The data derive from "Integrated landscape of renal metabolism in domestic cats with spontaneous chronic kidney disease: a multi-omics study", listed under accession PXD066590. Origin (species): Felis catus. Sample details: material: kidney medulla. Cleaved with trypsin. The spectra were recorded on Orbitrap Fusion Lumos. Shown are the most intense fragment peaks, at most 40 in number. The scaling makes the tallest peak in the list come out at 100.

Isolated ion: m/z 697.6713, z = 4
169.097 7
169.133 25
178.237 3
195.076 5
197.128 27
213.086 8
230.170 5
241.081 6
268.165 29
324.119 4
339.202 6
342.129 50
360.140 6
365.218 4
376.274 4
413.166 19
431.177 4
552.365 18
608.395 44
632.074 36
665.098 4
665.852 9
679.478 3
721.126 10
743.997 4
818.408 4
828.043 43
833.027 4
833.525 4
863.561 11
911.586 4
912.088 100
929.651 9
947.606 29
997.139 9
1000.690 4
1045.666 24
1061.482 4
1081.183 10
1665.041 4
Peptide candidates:
1. [+42.0106]-SETAPVAPVAPAPAEK[+229.1629]APVK[+229.1629]K[+229.1629]: near certain
Mods: acetylation on the N-terminus, a TMT 6/10/11-plex tag on K16, a TMT 6/10/11-plex tag on K20 and a TMT 6/10/11-plex tag on K21 | Monoisotopic mass: 2786.6515 Da | Precursor error: +1.7 ppm | Backbone bonds with an ion: 14 of 20 | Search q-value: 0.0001 | Source protein: H15 domain-containing protein (H1-3, A0ABI7Y5R8) | Position in protein: 2-22 | Organism: Felis catus | Observed mass: 2786.656 Da | Stretches of unproven order: S1-T3, P5-V6, P13-A14, P18-K20
Labelled peaks: [(376.274, "y1"), (929.651, "y4"), (1000.690, "y5"), (679.478, "y6²⁺"), (743.997, "y7²⁺"), (828.043, "y9²⁺"), (552.365, "y9³⁺"), (863.561, "y10²⁺"), (912.088, "y11²⁺"), (608.395, "y11³⁺"), (947.606, "y12²⁺"), (632.074, "y12³⁺"), (997.139, "y13²⁺"), (665.098, "y13³⁺"), (1045.666, "y14²⁺"), (1081.183, "y15²⁺"), (721.126, "y15³⁺"), (360.140, "b3"), (431.177, "b4"), (241.081, "b2-H2O"), (342.129, "b3-H2O"), (413.166, "b4-H2O"), (169.097, "int. AP"), (169.133, "int. PV-CO"), (197.128, "int. PV"), (268.165, "int. APV"), (339.202, "int. APVA"), (365.218, "int. PVAP"), (230.170, "whole tag")]